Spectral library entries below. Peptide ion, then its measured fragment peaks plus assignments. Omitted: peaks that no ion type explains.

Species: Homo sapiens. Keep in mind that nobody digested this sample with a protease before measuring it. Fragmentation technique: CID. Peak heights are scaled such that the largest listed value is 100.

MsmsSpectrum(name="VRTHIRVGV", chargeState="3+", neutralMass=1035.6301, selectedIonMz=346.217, ms2={
    175.108: (2, "y2"),
    239.150: (3, "b2-NH3"),
    247.646: (19, "b4 2+"),
    272.184: (5, "y5 2+"),
    274.177: (3, "y3"),
    304.188: (4, "b5 2+"),
    313.195: (100, "y8 3+"),
    340.214: (8, "prec-H2O 3+"),
    340.543: (9, "prec-NH3 3+"),
    373.725: (4, "b6-NH3 2+"),
    382.238: (17, "b6 2+"),
    391.239: (5, "y7 2+"),
    423.260: (2, "b7-NH3 2+"),
    430.277: (28, "y4"),
    431.771: (3, "b7 2+"),
    451.769: (6, "b8-NH3 2+"),
    460.283: (32, "b8 2+"),
    469.289: (28, "y8 2+"),
    494.283: (21, "b4"),
    543.361: (32, "y5")
})
Reliability: 0.99

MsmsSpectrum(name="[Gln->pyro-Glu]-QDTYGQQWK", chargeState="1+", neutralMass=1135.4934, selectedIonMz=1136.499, ms2={
    461.251: (12, "y3"),
    463.182: (21, "a4"),
    473.167: (15, "b4-H2O"),
    491.178: (28, "b4"),
    530.187: (7, "b5-H2O"),
    548.199: (24, "b5"),
    646.333: (28, "y5"),
    658.248: (7, "b6-H2O"),
    676.263: (22, "b6"),
    786.300: (17, "b7-H2O"),
    787.294: (6, "b7-NH3"),
    804.318: (44, "b7"),
    809.387: (16, "y6"),
    910.440: (100, "y7"),
    973.375: (14, "b8-NH3"),
    990.401: (41, "b8"),
    1118.494: (20, "prec-H2O"),
    1119.477: (74, "prec-NH3")
})
Reliability: 0.99

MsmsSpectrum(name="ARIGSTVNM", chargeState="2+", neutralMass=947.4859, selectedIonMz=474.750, ms2={
    150.058: (8, "y1"),
    228.146: (7, "b2"),
    247.075: (14, "y2-NH3"),
    264.101: (58, "y2"),
    363.173: (7, "y3"),
    391.220: (14, "b8-H2O 2+"),
    400.225: (36, "b8 2+"),
    466.236: (62, "prec-NH3 2+"),
    485.284: (7, "b5"),
    586.335: (11, "b6"),
    685.399: (100, "b7"),
    721.355: (16, "y7"),
    799.440: (46, "b8")
})
Reliability: 0.99